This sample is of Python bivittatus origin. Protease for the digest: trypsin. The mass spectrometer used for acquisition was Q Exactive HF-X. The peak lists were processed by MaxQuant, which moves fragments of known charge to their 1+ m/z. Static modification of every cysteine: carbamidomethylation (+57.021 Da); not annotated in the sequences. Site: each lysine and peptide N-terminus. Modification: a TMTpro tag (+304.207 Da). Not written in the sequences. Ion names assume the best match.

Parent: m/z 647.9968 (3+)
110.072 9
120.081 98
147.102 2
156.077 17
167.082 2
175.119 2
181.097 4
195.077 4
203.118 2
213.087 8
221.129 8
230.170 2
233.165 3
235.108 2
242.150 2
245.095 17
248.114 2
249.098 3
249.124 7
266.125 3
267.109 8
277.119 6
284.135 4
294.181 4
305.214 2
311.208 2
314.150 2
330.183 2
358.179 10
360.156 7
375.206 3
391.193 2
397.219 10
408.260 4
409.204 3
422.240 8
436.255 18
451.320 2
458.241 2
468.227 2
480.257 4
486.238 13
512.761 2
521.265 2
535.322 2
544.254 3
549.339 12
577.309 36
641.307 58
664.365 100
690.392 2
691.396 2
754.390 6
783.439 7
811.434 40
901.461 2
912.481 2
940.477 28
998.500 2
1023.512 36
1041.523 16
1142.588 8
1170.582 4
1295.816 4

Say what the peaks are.
y1 156.08 | y2 284.14 | y3 397.22 | y4 544.25 | y5 641.31 | y6 754.39 | y7 901.46 | b1 436.26 | b2 549.34 | b3 664.37 | b4 811.43 | b5 940.48 | b6 1041.52 | y2-18 266.13 | y2-17 267.11 | y4-64 480.26 | y5-64 577.31 | y6-64 690.39 | b6-18 1023.51 | b7-18 1170.58 | a1 408.26 | a4 783.44 | a5 912.48 | TF-28 internal 221.13 | LQ internal 242.15 | PM[+15.9949] internal 245.10 | TF internal 249.12 | FE internal 277.12 | LPM[+15.9949] internal 358.18 | PM[+15.9949]LQ internal 486.24 | Imm-H 110.07 | Imm-F 120.08 | intact tag 305.21

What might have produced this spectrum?
MLDFETFLPM[+15.9949]LQH [0.98]

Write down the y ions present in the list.
y1, y2, y3, y4, y5, y6 and y7.

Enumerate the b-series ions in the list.
b1, b2, b3, b4, b5 and b6.